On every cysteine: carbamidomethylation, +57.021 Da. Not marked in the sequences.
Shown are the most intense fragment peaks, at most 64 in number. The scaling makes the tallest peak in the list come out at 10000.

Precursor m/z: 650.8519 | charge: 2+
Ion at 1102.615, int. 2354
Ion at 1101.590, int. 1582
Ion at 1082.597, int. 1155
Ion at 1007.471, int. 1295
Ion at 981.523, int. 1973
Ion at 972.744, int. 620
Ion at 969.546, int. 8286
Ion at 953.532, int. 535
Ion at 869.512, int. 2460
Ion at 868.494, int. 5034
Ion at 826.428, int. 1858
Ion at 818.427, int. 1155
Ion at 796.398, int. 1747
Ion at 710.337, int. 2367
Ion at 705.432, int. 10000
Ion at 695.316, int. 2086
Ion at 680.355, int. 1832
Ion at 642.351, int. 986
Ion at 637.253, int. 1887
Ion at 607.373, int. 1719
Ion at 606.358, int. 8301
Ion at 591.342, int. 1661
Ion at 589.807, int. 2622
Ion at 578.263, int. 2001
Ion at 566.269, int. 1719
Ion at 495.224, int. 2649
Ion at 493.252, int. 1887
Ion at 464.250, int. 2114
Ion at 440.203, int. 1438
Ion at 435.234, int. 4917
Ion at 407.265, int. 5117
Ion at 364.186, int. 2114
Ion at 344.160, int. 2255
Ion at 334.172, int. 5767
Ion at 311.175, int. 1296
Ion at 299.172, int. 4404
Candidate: SIMTYVAQFLK
Match confidence: near certain, 99%
Modified residues: none
Error: -0.3 ppm
Intensity explained: 45%
Bonds covered: 5 of 10
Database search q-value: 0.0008
From protein: Nesprin-2 (Syne2, Q6ZWQ0)
Residues the ladder does not order: S1-M3, A7-Q8, F9-K11
Interpreted peaks:
  299.172 int(VAQ)
  364.186 int(TYV)
  407.265 y3
  578.263 b5-18
  606.358 y5
  705.432 y6
  868.494 y7
  969.546 y8

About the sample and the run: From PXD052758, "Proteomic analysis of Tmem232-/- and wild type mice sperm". Biological source: Mus musculus. Sample details: material: sperm from caudal epididymis; time: 8 weeks old; multiplexed genotypes: Tmem232 knockout and wild type. The digesting enzyme was trypsin. The spectra were recorded on timsTOF Pro. Peaks come from MaxQuant's processed lists, in which most multiply charged fragments are given as 1+.